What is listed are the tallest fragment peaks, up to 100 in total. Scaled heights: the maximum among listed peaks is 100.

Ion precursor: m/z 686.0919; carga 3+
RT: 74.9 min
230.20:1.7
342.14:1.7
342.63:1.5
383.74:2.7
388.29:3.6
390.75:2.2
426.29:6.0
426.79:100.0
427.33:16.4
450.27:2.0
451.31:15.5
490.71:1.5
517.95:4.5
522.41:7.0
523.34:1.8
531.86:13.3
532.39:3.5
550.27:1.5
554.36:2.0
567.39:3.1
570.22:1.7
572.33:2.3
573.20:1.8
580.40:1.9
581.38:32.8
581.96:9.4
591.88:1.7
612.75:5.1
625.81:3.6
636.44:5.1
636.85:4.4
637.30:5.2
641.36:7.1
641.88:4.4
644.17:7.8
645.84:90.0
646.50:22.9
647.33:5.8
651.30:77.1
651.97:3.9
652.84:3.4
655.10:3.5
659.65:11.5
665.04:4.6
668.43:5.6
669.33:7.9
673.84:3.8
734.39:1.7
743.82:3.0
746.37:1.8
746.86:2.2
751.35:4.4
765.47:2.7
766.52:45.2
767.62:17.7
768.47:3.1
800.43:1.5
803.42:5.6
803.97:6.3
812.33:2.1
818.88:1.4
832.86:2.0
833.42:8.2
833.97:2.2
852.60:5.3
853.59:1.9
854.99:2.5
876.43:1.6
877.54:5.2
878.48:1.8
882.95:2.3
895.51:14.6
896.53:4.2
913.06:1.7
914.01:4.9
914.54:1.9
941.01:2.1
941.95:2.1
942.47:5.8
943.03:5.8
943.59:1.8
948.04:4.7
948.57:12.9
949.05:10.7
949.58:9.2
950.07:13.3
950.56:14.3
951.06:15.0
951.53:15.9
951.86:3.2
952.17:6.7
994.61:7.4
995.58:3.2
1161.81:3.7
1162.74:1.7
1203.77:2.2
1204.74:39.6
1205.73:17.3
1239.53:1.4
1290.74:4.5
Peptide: [+304.2071]-K[+304.2071]DPLVEPFAK[+304.2071] [99%]
Modified residues: a TMTpro tag on the N-terminus, a TMTpro tag on K1 and a TMTpro tag on K10
Molecular formula: C78[13C]21H161N15[15N]6O24
Monoisotopic mass: 2055.2550 Da
Mass error: -0.5 ppm
Intensity explained: 59%
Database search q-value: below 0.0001
Protein's organism: Streptomyces formicae
Fragment annotation: 451.31 = y1, 522.41 = y2, 669.33 = y3, 766.52 = y4, 383.74 = y4^2+, 895.51 = y5, 994.61 = y6, 554.36 = y7^2+, 1204.74 = y8, 852.60 = b2, 426.79 = b2^2+, 531.86 = b4^2+, 1161.81 = b5, 581.38 = b5^2+, 1290.74 = b6, 645.84 = b6^2+, 803.42 = b9^2+, 877.54 = y5-H2O, 651.30 = y3-H2O or y9-H2O^2+, 523.34 = y2 isotope, 767.62 = y4 isotope, 853.59 = b2 isotope, 878.48 = y5-H2O isotope, 896.53 = y5 isotope, 995.58 = y6 isotope, 1162.74 = b5 isotope, 1205.73 = y8 isotope

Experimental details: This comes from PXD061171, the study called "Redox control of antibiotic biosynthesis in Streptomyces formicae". The sample material stems from Streptomyces formicae. Conditions of this sample: material: whole-cell biomass; medium: SFM agar; time: 5 days growth. Digested with trypsin. Instrument used: Orbitrap Eclipse. Fragmentation used: CID. Fragment m/z values are accurate only to about 0.5.